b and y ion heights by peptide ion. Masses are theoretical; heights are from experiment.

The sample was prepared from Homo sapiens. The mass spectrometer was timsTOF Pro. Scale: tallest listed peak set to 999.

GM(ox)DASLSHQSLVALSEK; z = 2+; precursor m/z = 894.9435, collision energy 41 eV
320.091;392 <b3>
363.187;681 <y3>
391.128;999 <b4>
476.271;458 <y4>
478.160;93 <b5>
547.309;803 <y5>
591.244;392 <b6>
646.377;336 <y6>
759.461;476 <y7>
846.493;308 <y8>
943.394;364 <b9>
974.552;215 <y9>
1198.643;215 <y11>
1242.578;196 <b12>

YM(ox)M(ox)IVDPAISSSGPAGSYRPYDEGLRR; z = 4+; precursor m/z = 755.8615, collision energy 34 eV
311.106;83 <b2>
315.688;999 <y5(2+)>
331.220;682 <y2>
458.141;225 <b3>
501.326;175 <y4>
571.225;333 <b4>
581.310;782 <y9(2+)>
630.368;566 <y5>
670.294;483 <b5>
706.357;641 <y11(2+)>
785.321;275 <b6>
818.913;649 <y14(2+)>
847.424;608 <y15(2+)>
890.940;408 <y16(2+)>
908.458;508 <y7>
953.411;433 <b8>
977.972;458 <y18(2+)>
1008.464;300 <b19(2+)>
1034.514;807 <y19(2+)>
1066.495;275 <b9>
1070.032;466 <y20(2+)>
1118.559;566 <y21(2+)>
1176.072;391 <y22(2+)>
1225.607;524 <y23(2+)>

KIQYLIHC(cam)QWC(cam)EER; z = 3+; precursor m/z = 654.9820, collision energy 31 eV
304.162;416 <y2>
370.245;605 <b3>
433.204;433 <y3>
448.771;344 <b7(2+)>
528.787;633 <b8(2+)>
533.308;139 <b4>
534.205;322 <y7(2+)>
592.816;283 <b9(2+)>
593.235;311 <y4>
602.735;439 <y8(2+)>
646.392;383 <b5>
659.277;289 <y9(2+)>
685.856;289 <b10(2+)>
715.819;549 <y10(2+)>
759.476;439 <b6>
779.314;455 <y5>
797.350;394 <y11(2+)>
830.392;183 <b12(2+)>
861.380;999 <y12(2+)>
896.535;144 <b7>
907.373;483 <y6>
917.922;305 <y13(2+)>
1067.403;55 <y7>
1204.462;266 <y8>
1317.546;111 <y9>
1593.694;305 <y11>

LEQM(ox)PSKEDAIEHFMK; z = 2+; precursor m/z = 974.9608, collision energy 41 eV
371.193;635 <b3>
425.222;891 <y3>
518.228;486 <b4>
562.281;648 <y4>
691.323;648 <y5>
875.444;999 <y7>
959.450;135 <b8>
1074.477;283 <b9>
1119.514;391 <y9>
1145.514;635 <b10>
1247.609;594 <y10>
1258.598;338 <b11>
1387.641;364 <b12>
1431.694;270 <y12>
1578.729;959 <y13>

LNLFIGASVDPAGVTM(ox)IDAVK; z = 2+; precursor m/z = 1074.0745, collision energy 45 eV
228.134;370 <b2>
341.218;691 <b3>
432.245;382 <y4>
488.287;925 <b4>
545.329;789 <y5>
601.371;395 <b5>
658.392;321 <b6>
692.365;654 <y6>
729.429;839 <b7>
793.412;715 <y7>
816.461;321 <b8>
915.530;395 <b9>
949.502;284 <y9>
1020.539;999 <y10>
1030.557;271 <b10>
1117.592;826 <y11>
1232.619;604 <y12>
1418.720;542 <y14>
1489.757;481 <y15>
1546.778;938 <y16>

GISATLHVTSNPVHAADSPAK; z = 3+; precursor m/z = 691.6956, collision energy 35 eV
315.203;467 <y3>
329.182;450 <b4>
398.701;491 <y8(2+)>
402.235;843 <y4>
430.230;197 <b5>
448.235;475 <y9(2+)>
496.762;606 <y10(2+)>
517.262;753 <y5>
541.285;704 <b11(2+)>
543.314;369 <b6>
553.783;401 <y11(2+)>
588.299;999 <y6>
589.812;631 <b12(2+)>
597.299;418 <y12(2+)>
647.823;598 <y13(2+)>
659.336;876 <y7>
680.373;328 <b7>
697.357;516 <y14(2+)>
707.875;500 <b14(2+)>
743.394;442 <b15(2+)>
765.887;442 <y15(2+)>
778.913;418 <b16(2+)>
779.441;229 <b8>
796.395;819 <y8>
822.429;720 <y16(2+)>
836.426;344 <b17(2+)>
872.952;720 <y17(2+)>
879.942;459 <b18(2+)>
895.463;205 <y9>
908.471;999 <y18(2+)>
951.987;410 <y19(2+)>
963.987;401 <b20(2+)>
992.516;352 <y10>
1081.564;393 <b11>
1106.559;319 <y11>
1178.616;229 <b12>
1277.685;180 <b13>
1294.639;426 <y13>

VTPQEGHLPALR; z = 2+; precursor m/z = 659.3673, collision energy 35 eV
359.240;29 <y3>
426.235;127 <b4>
456.293;999 <y4>
555.277;165 <b5>
569.377;516 <y5>
612.299;242 <b6>
706.436;183 <y6>
749.358;139 <b7>
763.457;357 <y7>
862.442;59 <b8>
892.500;212 <y8>
1020.559;124 <y9>
1117.611;168 <y10>

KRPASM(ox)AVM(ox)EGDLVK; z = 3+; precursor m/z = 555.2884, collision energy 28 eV
246.181;659 <y2>
285.203;285 <b2>
359.265;648 <y3>
379.703;933 <b7(2+)>
404.199;999 <y7(2+)>
453.293;834 <b4>
540.325;428 <b5>
606.286;922 <y11(2+)>
653.300;922 <b12(2+)>
660.356;604 <y6>
687.361;560 <b6>
709.842;373 <b13(2+)>
758.398;977 <b7>
807.392;955 <y7>

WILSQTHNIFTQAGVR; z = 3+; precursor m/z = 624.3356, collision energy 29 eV
300.171;105 <b2>
402.246;237 <y4>
530.305;666 <y5>
571.807;999 <y10(2+)>
628.345;447 <b5>
631.352;368 <y6>
729.876;631 <y13(2+)>
778.421;500 <y7>
786.418;789 <y14(2+)>
842.960;500 <y15(2+)>
980.495;175 <b8>
1005.548;324 <y9>

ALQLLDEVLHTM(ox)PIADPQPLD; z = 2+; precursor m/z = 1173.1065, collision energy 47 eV
313.187;899 <b3>
344.182;999 <y3>
426.271;587 <b4>
472.240;312 <y4>
539.355;262 <b5>
569.293;949 <y5>
684.320;674 <y6>
755.357;749 <y7>
965.494;674 <y9>
1112.529;799 <y10>
1213.577;587 <y11>
1350.636;512 <y12>

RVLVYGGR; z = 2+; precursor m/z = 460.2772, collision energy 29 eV
256.177;184 <b2>
289.162;178 <y3>
369.261;214 <b3>
452.225;308 <y4>
468.329;849 <b4>
551.294;537 <y5>
631.393;214 <b5>
664.378;999 <y6>
688.414;540 <b6>
745.436;342 <b7>
763.446;446 <y7>